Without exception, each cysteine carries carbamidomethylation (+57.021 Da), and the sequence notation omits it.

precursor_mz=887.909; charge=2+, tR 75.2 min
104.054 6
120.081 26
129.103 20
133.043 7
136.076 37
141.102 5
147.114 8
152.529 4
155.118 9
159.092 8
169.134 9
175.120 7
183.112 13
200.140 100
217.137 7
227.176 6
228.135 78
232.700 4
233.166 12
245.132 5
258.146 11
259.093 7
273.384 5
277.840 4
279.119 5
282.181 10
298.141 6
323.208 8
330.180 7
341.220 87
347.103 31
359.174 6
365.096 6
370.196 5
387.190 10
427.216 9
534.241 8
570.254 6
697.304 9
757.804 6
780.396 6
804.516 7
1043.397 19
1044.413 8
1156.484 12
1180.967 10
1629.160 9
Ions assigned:
147.114,y1
534.241,y4
697.304,y5
1043.397,y8
1156.484,y9
228.135,b2
341.220,b3
129.103,y1-18
258.146,y2-18
387.190,y3-18
323.208,b3-18
200.140,a2
217.137,int(LM-28)
227.176,int(LL)
245.132,int(LM)
259.093,int(EE)
279.119,int(MF)
347.103,int(CDA)
104.054,immonium M
120.081,immonium F
133.043,immonium C(cam)
136.076,immonium Y
ID: NLLMFICDAYEEEK 99%
PTMs: only the fixed ones
Formula: C78H119N17O26S2
Explained intensity: 74%
Cleavages seen: 7 of 13
Precursor neutral mass: 1773.803 Da

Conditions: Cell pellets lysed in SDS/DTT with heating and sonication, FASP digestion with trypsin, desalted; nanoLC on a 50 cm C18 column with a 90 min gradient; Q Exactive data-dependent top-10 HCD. Sample conditions: material: cell pellet. Digested with trypsin. The instrument in this experiment was Q Exactive.